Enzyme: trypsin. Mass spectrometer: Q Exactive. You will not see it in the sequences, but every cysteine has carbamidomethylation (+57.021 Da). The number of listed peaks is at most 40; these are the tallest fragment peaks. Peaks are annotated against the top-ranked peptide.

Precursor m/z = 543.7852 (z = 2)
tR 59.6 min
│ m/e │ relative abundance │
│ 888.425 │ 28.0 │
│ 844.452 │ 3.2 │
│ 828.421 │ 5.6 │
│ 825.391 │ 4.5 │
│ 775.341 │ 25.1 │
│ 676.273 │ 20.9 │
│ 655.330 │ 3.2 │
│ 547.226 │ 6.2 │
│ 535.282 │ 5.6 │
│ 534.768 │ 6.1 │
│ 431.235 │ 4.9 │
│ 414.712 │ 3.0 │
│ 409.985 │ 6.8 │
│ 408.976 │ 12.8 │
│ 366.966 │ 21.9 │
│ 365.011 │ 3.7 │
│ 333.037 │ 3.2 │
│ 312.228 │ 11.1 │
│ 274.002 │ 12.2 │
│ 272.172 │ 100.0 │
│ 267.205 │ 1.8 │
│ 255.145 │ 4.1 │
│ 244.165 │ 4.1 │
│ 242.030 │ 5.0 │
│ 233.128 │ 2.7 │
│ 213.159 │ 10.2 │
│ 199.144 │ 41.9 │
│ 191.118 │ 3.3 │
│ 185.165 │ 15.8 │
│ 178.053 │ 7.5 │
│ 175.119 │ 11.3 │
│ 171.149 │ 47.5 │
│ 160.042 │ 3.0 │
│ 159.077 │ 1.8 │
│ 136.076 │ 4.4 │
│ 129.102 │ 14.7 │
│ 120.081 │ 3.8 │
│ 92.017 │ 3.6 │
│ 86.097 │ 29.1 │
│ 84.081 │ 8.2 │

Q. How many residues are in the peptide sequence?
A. The peptide has 9 residues.

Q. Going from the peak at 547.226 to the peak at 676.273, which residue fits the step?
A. That is a gap of 129.047, so it matches glutamate (E) (residue mass 129.043).

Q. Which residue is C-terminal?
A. Arginine, R.

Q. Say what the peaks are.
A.
175.119	y1
272.172	y2
547.226	y4
676.273	y5
775.341	y6
888.425	y7
199.144	b2
312.228	b3
255.145	y2-NH3
171.149	a2
185.165	int. VI-CO
213.159	int. VI
86.097	Imm-L/I

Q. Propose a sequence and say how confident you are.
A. VVIVECDPR - very high, 99%

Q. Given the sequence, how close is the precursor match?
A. Computed m/z 543.7842, giving +1.8 ppm error.